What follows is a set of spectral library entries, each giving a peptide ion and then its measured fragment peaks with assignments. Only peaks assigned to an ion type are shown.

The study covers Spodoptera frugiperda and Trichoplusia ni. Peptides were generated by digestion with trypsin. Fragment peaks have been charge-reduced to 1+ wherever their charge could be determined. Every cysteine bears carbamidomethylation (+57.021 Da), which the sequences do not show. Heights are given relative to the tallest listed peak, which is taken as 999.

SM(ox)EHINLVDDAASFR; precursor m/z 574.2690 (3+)
120.081	291	immonium F
175.120	36	y1
364.655	42	b6++
409.223	75	y3
480.258	181	y4
501.174	56	b4
551.296	216	y5
666.323	230	y6
728.307	366	b6
781.347	999	y7
813.393	42	a7
841.385	500	b7
Chance of being right: 99%

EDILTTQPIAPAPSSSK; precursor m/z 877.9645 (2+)
147.112	50	y1
199.181	191	internal IL-CO
227.177	59	internal IL
245.077	219	b2
340.151	61	b3-H2O
358.162	320	b3
505.262	481	y5
554.285	77	b5-H2O
673.351	524	b6
744.387	282	y8
954.529	999	y10
1183.619	158	y12
1284.688	107	y13
Chance of being right: 99%

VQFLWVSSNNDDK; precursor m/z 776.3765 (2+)
120.081	58	immonium F
159.092	123	immonium W
211.108	219	b2-NH3
228.134	991	b2
375.202	614	b3
399.236	92	internal LWV
605.255	82	y5
692.282	244	y6
762.293	91	y7-NH3
779.312	870	y7
878.387	999	y8
1047.436	67	y9-NH3
1064.469	854	y9
1177.558	261	y10
1324.613	602	y11
Chance of being right: 99%

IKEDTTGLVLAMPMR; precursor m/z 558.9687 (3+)
175.119	109	y1
185.166	44	internal LV-CO
202.110	25	y3++
213.160	27	internal LV
242.185	20	b2
386.187	197	y3-NH3
403.213	423	y3
534.253	400	y4
571.321	85	b11++
605.289	999	y5
718.373	881	y6
745.372	252	b7
817.441	177	y7
840.443	32	b8-H2O
858.459	519	b8
957.523	467	b9
Chance of being right: 99%

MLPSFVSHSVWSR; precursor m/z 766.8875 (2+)
120.081	28	immonium F
157.096	24	internal PS-CO
185.093	30	internal PS
217.137	183	a2
245.130	30	b2
314.147	31	internal PSF-H2O
332.161	92	internal PSF
448.230	27	y3
596.301	22	y10++
634.329	70	y5
771.388	121	y6
858.420	333	y7
957.495	133	y8
1104.553	75	y9
1191.598	119	y10
1288.647	999	y11
Chance of being right: 99%